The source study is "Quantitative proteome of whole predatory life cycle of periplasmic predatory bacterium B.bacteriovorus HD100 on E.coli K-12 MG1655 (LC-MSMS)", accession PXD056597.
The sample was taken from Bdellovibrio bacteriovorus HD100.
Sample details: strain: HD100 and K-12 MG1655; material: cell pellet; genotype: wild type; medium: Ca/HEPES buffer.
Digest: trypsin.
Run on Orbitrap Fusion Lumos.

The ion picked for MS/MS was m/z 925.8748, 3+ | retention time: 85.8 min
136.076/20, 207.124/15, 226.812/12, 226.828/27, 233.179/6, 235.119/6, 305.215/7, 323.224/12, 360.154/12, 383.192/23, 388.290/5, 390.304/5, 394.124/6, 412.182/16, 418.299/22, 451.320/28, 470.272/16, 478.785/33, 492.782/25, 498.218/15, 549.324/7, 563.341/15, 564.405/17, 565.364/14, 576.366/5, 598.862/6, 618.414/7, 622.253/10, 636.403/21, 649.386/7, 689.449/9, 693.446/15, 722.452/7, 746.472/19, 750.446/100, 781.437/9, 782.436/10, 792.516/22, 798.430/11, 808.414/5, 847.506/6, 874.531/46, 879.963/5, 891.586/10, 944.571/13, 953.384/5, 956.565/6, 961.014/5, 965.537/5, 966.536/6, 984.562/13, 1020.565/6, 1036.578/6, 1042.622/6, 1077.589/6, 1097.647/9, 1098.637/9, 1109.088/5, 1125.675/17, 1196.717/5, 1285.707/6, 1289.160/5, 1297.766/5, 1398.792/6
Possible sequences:
* [TMTpro]-LSLQQPAGADLAQSSLVVELK[TMTpro], probability 0.99
PTMs: a TMTpro tag on the N-terminus and a TMTpro tag on K21; Precursor error: -0.5 ppm; Bond coverage: 12 of 20; Protein: Putative lipoprotein (Bd0296, Q6MR05); Species: Bdellovibrio bacteriovorus; Stretches of unproven order: S2-L3, P6-A7, G8-D10, A12-L16
What each peak is: 451.320 -> y1 | 564.405 -> y2 | 693.446 -> y3 | 792.516 -> y4 | 891.586 -> y5 | 418.299 -> b1 | 618.414 -> b3 | 746.472 -> b4 | 874.531 -> b5 | 1042.622 -> b7 | 1285.707 -> b10 | 1398.792 -> b11 | 390.304 -> a1 | 412.182 -> internal-PAGAD | 305.215 -> tag ion